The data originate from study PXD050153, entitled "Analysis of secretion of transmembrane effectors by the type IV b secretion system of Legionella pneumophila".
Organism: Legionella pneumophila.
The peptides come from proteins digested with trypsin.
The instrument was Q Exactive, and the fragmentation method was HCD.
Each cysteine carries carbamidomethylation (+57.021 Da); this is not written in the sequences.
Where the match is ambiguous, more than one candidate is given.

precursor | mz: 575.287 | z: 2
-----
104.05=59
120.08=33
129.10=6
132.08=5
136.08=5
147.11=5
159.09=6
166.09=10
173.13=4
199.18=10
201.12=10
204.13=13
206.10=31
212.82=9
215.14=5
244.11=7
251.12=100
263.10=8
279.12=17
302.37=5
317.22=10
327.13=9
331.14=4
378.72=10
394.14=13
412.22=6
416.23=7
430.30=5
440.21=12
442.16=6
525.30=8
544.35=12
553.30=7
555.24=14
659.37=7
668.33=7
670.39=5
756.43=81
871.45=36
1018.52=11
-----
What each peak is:
| m/z | ion |
|---|---|
| 147.11 | y1 |
| 204.13 | y2 |
| 317.22 | y3 |
| 430.30 | y4 |
| 544.35 | y5 |
| 659.37 | y6 |
| 756.43 | y7 |
| 378.72 | y7++ |
| 871.45 | y8 |
| 1018.52 | y9 |
| 279.12 | b2 |
| 394.14 | b3 |
| 129.10 | y1-H2O |
| 251.12 | a2 |
| 263.10 | int. FD |
| 327.13 | int. PDN |
| 440.21 | int. PDNL |
| 442.16 | int. DPDN |
| 553.30 | int. PDNLL |
| 104.05 | imm(M) |
| 120.08 | imm(F) |
Peptide matches:
  MFDPDNLLGK - confident
Share of listed intensity explained: 74%
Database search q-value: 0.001
Order taken from the database: none